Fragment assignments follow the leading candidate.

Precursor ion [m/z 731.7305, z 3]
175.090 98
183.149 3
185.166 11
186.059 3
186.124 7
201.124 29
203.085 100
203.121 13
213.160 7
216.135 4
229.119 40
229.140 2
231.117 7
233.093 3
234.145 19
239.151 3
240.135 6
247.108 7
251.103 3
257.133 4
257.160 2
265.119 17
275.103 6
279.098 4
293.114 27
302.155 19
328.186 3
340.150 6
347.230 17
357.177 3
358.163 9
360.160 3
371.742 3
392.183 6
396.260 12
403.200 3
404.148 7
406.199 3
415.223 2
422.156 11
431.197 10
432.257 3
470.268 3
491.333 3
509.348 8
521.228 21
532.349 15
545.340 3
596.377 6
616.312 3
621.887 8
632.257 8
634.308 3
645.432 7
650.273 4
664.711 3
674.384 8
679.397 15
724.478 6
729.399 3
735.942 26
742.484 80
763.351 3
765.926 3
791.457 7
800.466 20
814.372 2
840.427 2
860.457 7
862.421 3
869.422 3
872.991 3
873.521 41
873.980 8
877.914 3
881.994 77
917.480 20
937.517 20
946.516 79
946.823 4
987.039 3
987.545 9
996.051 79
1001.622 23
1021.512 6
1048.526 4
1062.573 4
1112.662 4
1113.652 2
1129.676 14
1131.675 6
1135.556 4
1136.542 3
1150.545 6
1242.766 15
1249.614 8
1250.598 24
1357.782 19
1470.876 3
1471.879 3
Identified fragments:
m/z 175.090: a2
m/z 186.124: int. GK
m/z 201.124: int. LS
m/z 203.085: b2
m/z 203.121: int. MV-CO
m/z 216.135: y2-H2O
m/z 229.119: int. VE
m/z 231.117: int. MV
m/z 234.145: y2
m/z 257.160: int. QK
m/z 265.119: int. EY-CO
m/z 275.103: int. EY-H2O
m/z 293.114: int. EY
m/z 302.155: b3
m/z 340.150: int. EID-H2O
m/z 347.230: y3
m/z 357.177: int. DLQ
m/z 358.163: int. EID
m/z 360.160: int. MVE
m/z 371.742: y7++
m/z 392.183: int. VEY
m/z 396.260: int. PLGK
m/z 403.200: a4
m/z 404.148: int. EYE-H2O
m/z 406.199: int. YEI
m/z 422.156: int. EYE
m/z 431.197: b4
m/z 509.348: int. PLGKL
m/z 521.228: int. VEYE
m/z 532.349: y5
m/z 596.377: int. PLGKLS
m/z 621.887: y11++
m/z 645.432: y6
m/z 679.397: y12++
m/z 724.478: y7-H2O
m/z 735.942: y13++
m/z 742.484: y7
m/z 791.457: y14-H2O++
m/z 800.466: y14++
m/z 872.991: y15-H2O++
m/z 873.521: y8
m/z 881.994: y15++
m/z 937.517: y16-H2O++
m/z 946.516: y16++
m/z 987.039: y17-H2O++
m/z 987.545: y17-NH3++
m/z 996.051: y17++
m/z 1001.622: y9
m/z 1112.662: y10-NH3
m/z 1129.676: y10
m/z 1242.766: y11
m/z 1357.782: y12
m/z 1470.876: y13
m/z 1471.879: y13 iso1
Leading candidate: AMVEYEIDLQKMPLGKLSK, almost certain
Mods: none; Molecular formula: C98H165N23O29S2; Theoretical neutral mass: 2192.1585 Da; Precursor mass error: +5.1 ppm; Intensity explained: 83%; Protein: Poly [ADP-ribose] polymerase 1 (PARP1, P09874); Precursor neutral mass: 2192.170 Da; Order not shown by the fragments: A1-M2, G15-K16, S18-K19

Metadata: Sample species: Homo sapiens. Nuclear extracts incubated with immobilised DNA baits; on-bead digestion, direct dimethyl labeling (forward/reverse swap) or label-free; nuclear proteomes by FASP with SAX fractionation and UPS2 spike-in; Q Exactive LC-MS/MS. Sample conditions: treatment: SP1 motif DNA; method: label-free; reduction/alkylation: DTT and iodoacetamide. Proteolytic enzyme: trypsin. Fragmentation mode: HCD.